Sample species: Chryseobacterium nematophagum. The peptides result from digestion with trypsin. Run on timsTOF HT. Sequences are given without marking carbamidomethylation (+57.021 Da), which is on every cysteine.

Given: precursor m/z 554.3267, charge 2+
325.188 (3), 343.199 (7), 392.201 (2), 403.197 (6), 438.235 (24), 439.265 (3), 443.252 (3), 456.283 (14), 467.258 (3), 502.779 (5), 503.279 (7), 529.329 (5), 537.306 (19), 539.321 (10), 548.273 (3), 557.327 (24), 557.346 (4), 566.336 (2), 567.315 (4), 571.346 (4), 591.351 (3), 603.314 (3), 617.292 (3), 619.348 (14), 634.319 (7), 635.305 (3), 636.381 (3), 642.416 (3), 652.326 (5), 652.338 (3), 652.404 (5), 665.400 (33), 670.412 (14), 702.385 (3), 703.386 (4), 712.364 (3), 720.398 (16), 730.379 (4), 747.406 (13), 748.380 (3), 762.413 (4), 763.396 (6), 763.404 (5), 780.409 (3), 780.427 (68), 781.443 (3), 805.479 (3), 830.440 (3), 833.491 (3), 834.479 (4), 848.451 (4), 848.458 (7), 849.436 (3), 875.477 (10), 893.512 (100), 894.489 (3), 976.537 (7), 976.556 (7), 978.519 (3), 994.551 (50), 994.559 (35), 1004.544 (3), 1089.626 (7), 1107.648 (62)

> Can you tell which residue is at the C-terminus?
Lysine [K].

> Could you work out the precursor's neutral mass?
1106.639 Da, which is the difference m/z − 1.00728 multiplied by 2.

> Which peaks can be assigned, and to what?
ion	m/z
y3 +YQK	438.24
y4 +V	537.31
y5 +K	665.40
y6 +D	780.43
y7 +L	893.51
y8 +T	994.56
b4	443.25
b5 +K	571.35
b6 +V	670.41
y6-H2O	762.41
y6-NH3	763.40
b6-H2O	652.40
a6	642.42
precursor	1107.65
int. DKV	343.20
int. LDKV	456.28

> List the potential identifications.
{"ITLDKVYQK": "99%"}

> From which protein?
Aminopeptidase N (D1631_07775, A0A3M7TEW1), residues 110 to 118; number of other genes with the same peptide: 1.

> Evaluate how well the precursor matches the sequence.
Compared with the calculated m/z (554.3241), the error amounts to +4.8 ppm.